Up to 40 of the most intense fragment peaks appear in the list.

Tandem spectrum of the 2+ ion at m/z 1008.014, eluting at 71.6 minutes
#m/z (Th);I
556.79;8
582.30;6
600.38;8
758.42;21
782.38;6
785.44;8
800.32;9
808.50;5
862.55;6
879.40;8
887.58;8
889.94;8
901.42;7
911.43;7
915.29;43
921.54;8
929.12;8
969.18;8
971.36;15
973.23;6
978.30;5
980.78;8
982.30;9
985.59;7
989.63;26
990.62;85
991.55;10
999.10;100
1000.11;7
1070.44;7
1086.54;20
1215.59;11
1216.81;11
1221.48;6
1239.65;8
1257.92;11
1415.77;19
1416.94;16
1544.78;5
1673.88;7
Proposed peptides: {"[Carbamidomethyl]-ERQEAEEAKEALLQASR": "80%", "E[Carbamidomethyl]RQEAEEAKEALLQASR": "5%", "other": "15%"}
The peaks do not settle the modification site.
Species: Canis lupus; Neutral mass: 2014.013 Da
Peak annotations (first sequence):
- 582.30: b4-H2O
- 600.38: b4
- 758.42: y7
- 782.38: b6-H2O
- 800.32: b6
- 887.58: y8
- 901.42: a7
- 911.43: b7-H2O
- 915.29: y16++
- 929.12: b7
- 982.30: b8-H2O
- 999.10: p-H2O++
- 1086.54: y10
- 1215.59: y11
- 1239.65: b10-H2O
- 1415.77: y13
- 1416.94: y13 13C
- 1544.78: y14

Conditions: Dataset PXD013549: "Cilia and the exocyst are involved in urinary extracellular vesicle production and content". Taxon: Canis lupus familiaris. Sample conditions: strain: MDCK; material: extracellular vesicles from conditioned medium; medium: MEM with 5% exosome-depleted FBS; extract: ultracentrifugation pellet, tryptic digest. Digestion protease: trypsin. The instrument in this experiment was LTQ Orbitrap Elite. The fragment scans are low resolution (about ±0.5 m/z).